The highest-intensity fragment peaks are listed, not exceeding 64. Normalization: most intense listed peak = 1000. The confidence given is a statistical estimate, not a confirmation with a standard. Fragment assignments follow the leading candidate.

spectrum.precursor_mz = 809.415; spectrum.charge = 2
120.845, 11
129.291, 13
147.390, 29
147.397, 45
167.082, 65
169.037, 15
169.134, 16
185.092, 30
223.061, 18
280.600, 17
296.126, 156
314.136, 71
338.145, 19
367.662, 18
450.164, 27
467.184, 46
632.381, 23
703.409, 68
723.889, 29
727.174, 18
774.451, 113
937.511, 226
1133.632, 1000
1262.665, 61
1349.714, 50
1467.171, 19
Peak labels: y6 (632.381); y7 (703.409); y8 (774.451); y9 (937.511); y11 (1133.632); y12 (1262.665); y13 (1349.714); y14 2+ (723.889); b4-H2O (338.145); b5-H2O (467.184); internal PS-H2O (167.082); internal PS (185.092); internal PSE-H2O (296.126); internal PSE (314.136)
Putative IDs:
1. GNPSEPVYAATTGVVR | 99%
Modified residues: none
Elemental formula: C70H112N20O24
Theoretical neutral mass: 1616.8158 Da
Backbone bonds with an ion: 8 of 15
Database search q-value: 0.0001
Protein match: Focal adhesion kinase 1 isoform X1 (LOC113494203, A0A7E5VIU2)
Residues: 1033-1048
Residues the ladder does not order: G1-N2, P6-V7, T11-R16

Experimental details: The study covers Spodoptera frugiperda and Trichoplusia ni. Sample details: strain: High Five; material: cells; extract: tryptic peptides, high pH reversed-phase prefractionated; method: MaxQuant Andromeda peak list, HCD FTMS. Peptides were produced with trypsin as the protease. Charge deconvolution was applied to those fragments whose charge was readable.